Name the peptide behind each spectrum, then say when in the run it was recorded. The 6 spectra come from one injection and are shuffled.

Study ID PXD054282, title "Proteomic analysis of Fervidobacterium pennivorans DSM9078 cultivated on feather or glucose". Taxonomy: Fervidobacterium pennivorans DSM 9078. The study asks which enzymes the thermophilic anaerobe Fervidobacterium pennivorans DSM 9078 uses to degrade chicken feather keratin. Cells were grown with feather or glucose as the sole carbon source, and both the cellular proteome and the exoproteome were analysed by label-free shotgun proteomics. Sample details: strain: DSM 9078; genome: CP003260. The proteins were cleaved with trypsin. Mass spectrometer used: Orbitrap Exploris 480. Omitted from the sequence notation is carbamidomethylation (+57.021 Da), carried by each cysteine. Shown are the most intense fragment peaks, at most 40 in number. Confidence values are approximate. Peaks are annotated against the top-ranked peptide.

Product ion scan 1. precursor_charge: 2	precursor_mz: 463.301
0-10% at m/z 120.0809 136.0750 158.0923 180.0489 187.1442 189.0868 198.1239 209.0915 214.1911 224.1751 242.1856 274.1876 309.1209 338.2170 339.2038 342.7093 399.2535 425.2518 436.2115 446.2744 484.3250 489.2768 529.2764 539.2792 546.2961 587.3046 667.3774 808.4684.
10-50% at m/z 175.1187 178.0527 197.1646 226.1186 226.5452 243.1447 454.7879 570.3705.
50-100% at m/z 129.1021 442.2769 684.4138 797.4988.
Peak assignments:
* 175.1187 = y1 +R
* 274.1876 = y2 +V
* 442.2769 = y4 +PA
* 570.3705 = y5 +K
* 684.4138 = y6 +N
* 342.7093 = y6++
* 797.4988 = y7 +L
* 399.2535 = y7++
* 242.1856 = b2 +KL
* 484.3250 = b4 +NK
* 158.0923 = y1-NH3
* 425.2518 = y4-NH3
* 224.1751 = b2-H2O
* 338.2170 = b3-H2O
* 339.2038 = b3-NH3
* 214.1911 = a2
* 454.7879 = precursor-NH3++
* 243.1447 = internal NK
Leading candidate: KLNKPAVR
ID confidence: 0.99
Retention time: 20.8 min

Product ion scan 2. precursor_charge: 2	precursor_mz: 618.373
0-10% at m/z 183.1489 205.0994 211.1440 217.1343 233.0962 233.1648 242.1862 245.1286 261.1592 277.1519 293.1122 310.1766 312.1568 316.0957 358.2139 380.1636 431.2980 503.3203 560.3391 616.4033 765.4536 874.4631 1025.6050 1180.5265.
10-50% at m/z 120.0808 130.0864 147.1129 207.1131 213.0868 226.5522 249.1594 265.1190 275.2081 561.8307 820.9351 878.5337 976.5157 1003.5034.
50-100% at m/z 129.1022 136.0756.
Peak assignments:
* 147.1129 = y1 +K
* 310.1766 = y2 +Y
* 765.4536 = y6
* 878.5337 = y7 +L
* 1025.6050 = y8 +F
* 561.8307 = y9++ +P
* 211.1440 = b2 +LP
* 358.2139 = b3 +F
* 129.1022 = y1-H2O
* 130.0864 = y1-NH3
* 183.1489 = a2
* 120.0808 = imm(F)
* 136.0756 = imm(Y)
Leading candidate: LPFLKEVVYK
ID confidence: 0.99
Retention time: 70.3 min

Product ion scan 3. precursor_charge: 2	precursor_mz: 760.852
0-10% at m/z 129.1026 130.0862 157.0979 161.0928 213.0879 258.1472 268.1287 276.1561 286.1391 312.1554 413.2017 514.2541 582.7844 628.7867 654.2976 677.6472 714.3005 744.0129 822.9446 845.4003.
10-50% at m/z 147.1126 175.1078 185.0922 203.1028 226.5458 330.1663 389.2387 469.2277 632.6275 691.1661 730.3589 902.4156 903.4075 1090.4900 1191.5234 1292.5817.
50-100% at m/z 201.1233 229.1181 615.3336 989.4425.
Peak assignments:
* 147.1126 = y1 +K
* 276.1561 = y2 +E
* 389.2387 = y3 +L
* 615.3336 = y5 +PE
* 730.3589 = y6 +D
* 902.4156 = y8 +GD
* 989.4425 = y9 +S
* 1090.4900 = y10 +T
* 1191.5234 = y11 +T
* 1292.5817 = y12 +T
* 229.1181 = b2 +VE
* 330.1663 = b3 +T
* 129.1026 = y1-H2O
* 130.0862 = y1-NH3
* 258.1472 = y2-H2O
* 312.1554 = b3-H2O
* 413.2017 = b4-H2O
* 514.2541 = b5-H2O
* 201.1233 = a2
* 175.1078 = internal TT-CO
* 185.0922 = internal DP-CO
* 203.1028 = internal TT
* 213.0879 = internal DP
* 469.2277 = internal PELE
Leading candidate: VETTTSGDDPELEK
ID confidence: 0.99
Retention time: 25.9 min

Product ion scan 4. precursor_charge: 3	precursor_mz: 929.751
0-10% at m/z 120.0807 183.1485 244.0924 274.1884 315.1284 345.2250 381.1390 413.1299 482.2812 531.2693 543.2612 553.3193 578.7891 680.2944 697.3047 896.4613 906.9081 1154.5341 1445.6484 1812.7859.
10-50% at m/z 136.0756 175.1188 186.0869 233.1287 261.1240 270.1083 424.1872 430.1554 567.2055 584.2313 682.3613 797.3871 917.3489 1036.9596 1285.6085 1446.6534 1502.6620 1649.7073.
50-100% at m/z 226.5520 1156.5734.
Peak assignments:
* 175.1188 = y1 +R
* 274.1884 = y2 +V
* 345.2250 = y3 +A
* 482.2812 = y4 +H
* 553.3193 = y5 +A
* 682.3613 = y6 +E
* 797.3871 = y7 +D
* 896.4613 = y8 +V
* 1156.5734 = y10 +PY
* 578.7891 = y10++
* 1285.6085 = y11 +E
* 1445.6484 = y12 +C
* 1502.6620 = y13 +G
* 1812.7859 = y15 +YF
* 906.9081 = y15++
* 1036.9596 = y17++ +PY
* 186.0869 = b2 +AN
* 315.1284 = b3 +Q(deam)
* 430.1554 = b4 +D
* 233.1287 = y4-NH3++
* 413.1299 = b4-NH3
* 584.2313 = b6-H2O
* 697.3047 = b7-H2O
* 244.0924 = internal NQ(deam)
* 261.1240 = internal PY
* 424.1872 = internal PYY
* 120.0807 = imm(F)
* 136.0756 = imm(Y)
* 1446.6534 = y12 M+1
Leading candidate: ANQ(deam)DATIPYYFGCEPYVDEAHAVR
ID confidence: 0.90
Could also be: AN(deam)QDATIPYYFGCEPYVDEAHAVR 0.05
Same sequence; the site is what is uncertain.
Retention time: 76.9 min

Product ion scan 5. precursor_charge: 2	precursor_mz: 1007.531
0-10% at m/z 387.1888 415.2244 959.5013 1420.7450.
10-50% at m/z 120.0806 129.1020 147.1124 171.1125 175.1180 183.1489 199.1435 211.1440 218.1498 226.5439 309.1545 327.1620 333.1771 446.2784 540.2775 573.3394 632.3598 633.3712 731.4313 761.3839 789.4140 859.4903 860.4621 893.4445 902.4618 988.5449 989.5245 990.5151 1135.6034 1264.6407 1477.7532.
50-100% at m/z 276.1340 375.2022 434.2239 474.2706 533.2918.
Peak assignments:
* 147.1124 = y1 +K
* 218.1498 = y2 +A
* 333.1771 = y3 +D
* 434.2239 = y4 +T
* 533.2918 = y5 +V
* 632.3598 = y6 +V
* 731.4313 = y7 +V
* 859.4903 = y8 +Q
* 1135.6034 = y10 +EF
* 1264.6407 = y11 +E
* 1420.7450 = y13 +GV
* 1477.7532 = y14 +G
* 902.4618 = y17++ +PTQ
* 211.1440 = b2 +PL
* 129.1020 = y1-H2O
* 988.5449 = y9-H2O
* 989.5245 = y9-NH3
* 893.4445 = y17-H2O++
* 183.1489 = a2
* 199.1435 = internal VV
* 276.1340 = internal FQ
* 375.2022 = internal FQV
* 387.1888 = internal VTDA
* 474.2706 = internal FQVV
* 540.2775 = internal PTQGGV
* 120.0806 = imm(F)
Leading candidate: PLPTQGGVEEFQVVVTDAK
ID confidence: 0.99
Retention time: 94.3 min

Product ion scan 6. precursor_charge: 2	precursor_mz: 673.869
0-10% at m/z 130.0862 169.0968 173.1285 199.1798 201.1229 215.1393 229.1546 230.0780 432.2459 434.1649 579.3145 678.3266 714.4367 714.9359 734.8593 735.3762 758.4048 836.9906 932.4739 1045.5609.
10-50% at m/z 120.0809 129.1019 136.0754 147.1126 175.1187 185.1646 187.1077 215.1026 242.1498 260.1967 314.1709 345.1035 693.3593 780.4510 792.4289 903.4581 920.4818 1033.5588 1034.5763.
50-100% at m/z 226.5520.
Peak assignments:
* 147.1126 = y1 +K
* 260.1967 = y2 +I
* 432.2459 = y4 +GD
* 579.3145 = y5 +F
* 693.3593 = y6 +N
* 792.4289 = y7 +V
* 920.4818 = y8 +Q
* 1033.5588 = y9 +I
* 215.1026 = b2 +VD
* 314.1709 = b3 +V
* 129.1019 = y1-H2O
* 130.0862 = y1-NH3
* 903.4581 = y8-NH3
* 187.1077 = a2
* 242.1498 = internal IQ
* 434.1649 = internal NFGD
* 120.0809 = imm(F)
Leading candidate: VDVIQVNFGDIK
ID confidence: 0.99
Retention time: 79.5 min